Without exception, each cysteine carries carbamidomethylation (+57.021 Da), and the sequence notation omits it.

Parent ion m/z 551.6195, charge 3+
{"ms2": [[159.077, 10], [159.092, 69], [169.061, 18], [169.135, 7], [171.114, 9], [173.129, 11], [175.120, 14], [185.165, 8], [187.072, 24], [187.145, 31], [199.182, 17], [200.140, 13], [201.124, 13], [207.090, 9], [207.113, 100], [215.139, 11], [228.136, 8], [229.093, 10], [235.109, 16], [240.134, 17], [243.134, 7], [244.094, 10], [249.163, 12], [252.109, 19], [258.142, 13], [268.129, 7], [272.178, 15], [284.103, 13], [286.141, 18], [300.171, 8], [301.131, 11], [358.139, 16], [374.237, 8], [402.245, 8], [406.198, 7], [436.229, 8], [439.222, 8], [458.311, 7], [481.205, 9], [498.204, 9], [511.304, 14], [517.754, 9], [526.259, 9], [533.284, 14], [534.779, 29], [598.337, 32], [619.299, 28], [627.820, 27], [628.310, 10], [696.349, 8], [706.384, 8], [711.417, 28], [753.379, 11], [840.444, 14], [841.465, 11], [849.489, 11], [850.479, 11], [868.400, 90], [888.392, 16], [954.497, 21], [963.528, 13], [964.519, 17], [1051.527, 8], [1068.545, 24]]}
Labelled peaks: 159.077 [a(2)], 159.092 [Imm-W], 169.061 [b(2)-H2O], 187.072 [b(2)], 258.142 [a(3)], 268.129 [b(3)-H2O], 286.141 [b(3)], 358.139 [internal NNE], 374.237 [y(3)], 511.304 [y(4)], 526.259 [y(9)-NH3(2+)], 534.779 [y(9)(2+)], 598.337 [y(5)], 619.299 [y(10)-NH3(2+)], 627.820 [y(10)(2+)], 711.417 [y(6)], 840.444 [y(7)], 954.497 [y(8)], 1051.527 [y(9)-NH3], 1068.545 [y(9)]
Top candidate: EGVLWNNEISHQVK (prob. 99%)
PTMs: none
Chemical formula: C73H113N21O23
Theoretical neutral mass: 1651.8318 Da
Cleavages seen: 10 of 13
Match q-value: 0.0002

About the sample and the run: Recorded for this sample: organism: Plasmodium falciparum; strain: NF54; extract: streptavidin pull-down of biotinylated proteins; method: nanoLC-MS/MS Orbitrap Exploris 480 DDA positive mode. Proteins were cut into peptides with trypsin. Precursors were fragmented using HCD.